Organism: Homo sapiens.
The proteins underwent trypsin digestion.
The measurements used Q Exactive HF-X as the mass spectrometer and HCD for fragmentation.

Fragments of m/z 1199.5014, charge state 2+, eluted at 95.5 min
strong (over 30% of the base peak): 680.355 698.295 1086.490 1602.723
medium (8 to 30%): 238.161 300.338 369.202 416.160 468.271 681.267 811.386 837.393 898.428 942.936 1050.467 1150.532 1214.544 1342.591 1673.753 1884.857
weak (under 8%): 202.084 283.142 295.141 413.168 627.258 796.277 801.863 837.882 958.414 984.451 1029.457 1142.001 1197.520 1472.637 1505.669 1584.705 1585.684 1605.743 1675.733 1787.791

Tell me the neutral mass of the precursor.
M = (m/z − 1.00728) × 2 = 2396.988 Da.

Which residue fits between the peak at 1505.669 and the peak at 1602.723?
It works out to 97.054, which fits proline (P) (residue mass 97.053).

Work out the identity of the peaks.
202.084,b2
238.161,y2
283.142,internal-PNA
369.202,y3
416.160,b4-H3PO4
468.271,y4
627.258,b6-H3PO4
680.355,y6
698.295,b7-H3PO4
796.277,b7
801.863,y14++
811.386,y7
837.393,y15++
898.428,y8
942.936,y17++
958.414,b9-H3PO4
984.451,y18-H3PO4++
1029.457,y9
1086.490,y10
1197.520,y11-NH3
1214.544,y11
1342.591,y12
1505.669,y13
1584.705,y14-H2O
1585.684,y14-NH3
1602.723,y14
1673.753,y15
1787.791,y16
1884.857,y17

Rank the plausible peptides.
1. NSMT[+79.9663]PNAPYQQGMSMPDVMGR[+6.0201], almost certain

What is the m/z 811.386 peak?
The peak at m/z 811.386 is assigned to y7, which represents the last 7 residues (MPDVMGR), charge 1+.

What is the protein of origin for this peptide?
AT-rich interactive domain-containing protein 1B (ARID1B, Q8NFD5), residues 1322 to 1342.